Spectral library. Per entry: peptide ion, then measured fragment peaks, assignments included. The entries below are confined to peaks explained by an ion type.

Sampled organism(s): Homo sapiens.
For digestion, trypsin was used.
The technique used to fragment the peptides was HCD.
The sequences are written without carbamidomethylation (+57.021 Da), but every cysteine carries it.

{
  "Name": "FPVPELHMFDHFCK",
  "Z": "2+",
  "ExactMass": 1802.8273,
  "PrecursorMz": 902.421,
  "mz_array": [245.127, 730.824, 1460.632, 307.142, 217.133, 591.269, 344.194, 326.186, 454.209, 984.413, 1559.717, 1213.568, 197.128, 1443.628, 340.184, 853.360, 893.414, 169.133, 721.818, 129.102],
  "intensity_array": [1.00, 0.73, 0.69, 0.47, 0.43, 0.33, 0.27, 0.13, 0.13, 0.11, 0.11, 0.11, 0.10, 0.10, 0.09, 0.09, 0.08, 0.08, 0.07, 0.06],
  "annotation": ["b2", "y11++", "y11", "y2", "a2", "y4", "b3", "b3-H2O", "y3", "y7", "y12", "b10", "internal PV", "y11-NH3", "internal PEL", "y6", "precursor-H2O++", "internal PV-CO", "y11-H2O++", "y1-H2O"]
}
Certainty: 99%